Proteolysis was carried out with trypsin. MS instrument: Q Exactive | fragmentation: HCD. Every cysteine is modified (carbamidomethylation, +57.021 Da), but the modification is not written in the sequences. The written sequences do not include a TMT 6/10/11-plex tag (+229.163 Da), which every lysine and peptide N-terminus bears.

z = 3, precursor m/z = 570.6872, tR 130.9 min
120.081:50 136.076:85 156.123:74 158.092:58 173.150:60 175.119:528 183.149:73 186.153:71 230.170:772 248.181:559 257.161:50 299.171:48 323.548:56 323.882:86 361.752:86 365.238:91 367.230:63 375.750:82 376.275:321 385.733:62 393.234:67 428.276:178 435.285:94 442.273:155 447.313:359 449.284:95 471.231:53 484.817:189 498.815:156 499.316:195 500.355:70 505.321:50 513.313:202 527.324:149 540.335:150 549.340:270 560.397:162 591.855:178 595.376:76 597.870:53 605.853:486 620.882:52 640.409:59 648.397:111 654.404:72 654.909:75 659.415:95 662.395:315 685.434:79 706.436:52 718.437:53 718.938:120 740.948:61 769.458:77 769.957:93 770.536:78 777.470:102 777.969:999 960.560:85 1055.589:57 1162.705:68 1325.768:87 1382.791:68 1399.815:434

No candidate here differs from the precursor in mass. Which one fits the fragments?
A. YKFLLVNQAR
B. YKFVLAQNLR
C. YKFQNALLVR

Select C (YKFQNALLVR).

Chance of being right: 0.99
Matched peaks: 175.119 y(1), 500.355 y(4), 685.434 y(6), 960.560 y(8), 659.415 y(9) 2+, 393.234 b(1), 375.750 b(2) 2+, 449.284 b(3) 2+, 513.313 b(4) 2+, 605.853 b(6) 2+, 662.395 b(7) 2+, 718.938 b(8) 2+, 158.092 y(1)-NH3, 257.161 y(2)-NH3, 365.238 a(1), 299.171 int(NAL), 120.081 Imm-F, 136.076 Imm-Y, 230.170 whole tag